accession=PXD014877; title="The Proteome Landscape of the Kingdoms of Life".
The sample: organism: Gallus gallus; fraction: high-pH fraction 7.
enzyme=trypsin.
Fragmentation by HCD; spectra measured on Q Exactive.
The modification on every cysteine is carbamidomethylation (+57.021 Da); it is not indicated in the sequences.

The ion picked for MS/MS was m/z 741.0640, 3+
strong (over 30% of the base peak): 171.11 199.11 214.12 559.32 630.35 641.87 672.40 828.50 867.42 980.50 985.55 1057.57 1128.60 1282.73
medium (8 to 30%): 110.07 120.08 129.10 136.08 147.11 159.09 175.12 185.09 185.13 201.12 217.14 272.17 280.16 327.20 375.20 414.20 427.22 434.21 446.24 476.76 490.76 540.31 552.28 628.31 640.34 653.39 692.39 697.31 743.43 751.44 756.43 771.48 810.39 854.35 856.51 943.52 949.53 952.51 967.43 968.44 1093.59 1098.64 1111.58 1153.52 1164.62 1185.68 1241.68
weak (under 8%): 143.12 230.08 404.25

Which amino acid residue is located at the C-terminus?
Arginine, written R.

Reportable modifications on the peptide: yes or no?
No.

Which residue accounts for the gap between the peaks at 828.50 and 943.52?
Here the gap is 115.02, a match for aspartate (D) with its residue mass of 115.03.

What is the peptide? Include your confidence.
1. IGHAGTCLGILANDGVLLAAER, 99%

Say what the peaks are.
  110.07 H immonium
  143.12 a2+
  171.11 b2+
  175.12 y1+
  185.13 int(LA)
  230.08 int(ND)
  280.16 y5++
  375.20 y3+
  414.20 int(LAND)
  434.21 b9++
  446.24 y4+
  490.76 b10++
  559.32 y5+
  672.40 y6+
  697.31 b7+
  771.48 y7+
  810.39 b8+
  828.50 y8+
  867.42 b9+
  943.52 y9+
  952.51 a10+
  980.50 b10+
  1057.57 y10+
  1093.59 b11+
  1111.58 y11-NH3+
  1128.60 y11+
  1164.62 b12+
  1241.68 y12+

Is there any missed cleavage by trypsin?
No, none.